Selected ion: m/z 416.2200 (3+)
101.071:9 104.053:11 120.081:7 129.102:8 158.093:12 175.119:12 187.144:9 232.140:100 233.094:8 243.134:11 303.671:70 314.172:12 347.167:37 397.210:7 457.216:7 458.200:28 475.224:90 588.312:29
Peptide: MTLEALIQDGR (prob. 99%)
Modified residues: none
Precursor mass error: -0.4 ppm
Share of listed intensity explained: 78%
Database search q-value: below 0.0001
From protein: Ribonuclease Y (rny, Q8DVK7)
Species: Streptococcus mutans
Order taken from the database: M1-T2, L3-E4, A5-L6, I7-Q8
Fragment annotation: 175.119 y1, 232.140 y2, 347.167 y3, 588.312 y5, 233.094 b2, 475.224 b4, 158.093 y1-NH3, 458.200 y4-NH3, 457.216 b4-H2O, 243.134 int LE, 314.172 int LEA, 101.071 imm(Q), 104.053 imm(M)

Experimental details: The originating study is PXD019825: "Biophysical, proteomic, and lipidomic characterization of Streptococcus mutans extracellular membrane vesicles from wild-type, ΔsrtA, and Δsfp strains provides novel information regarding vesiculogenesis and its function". The sample material stems from Streptococcus mutans serotype C. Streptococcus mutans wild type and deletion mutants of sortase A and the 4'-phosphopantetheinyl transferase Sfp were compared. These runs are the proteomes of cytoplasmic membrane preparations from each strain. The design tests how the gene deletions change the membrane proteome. Enzymatic digestion was performed using trypsin. The spectra were recorded on Q Exactive HF.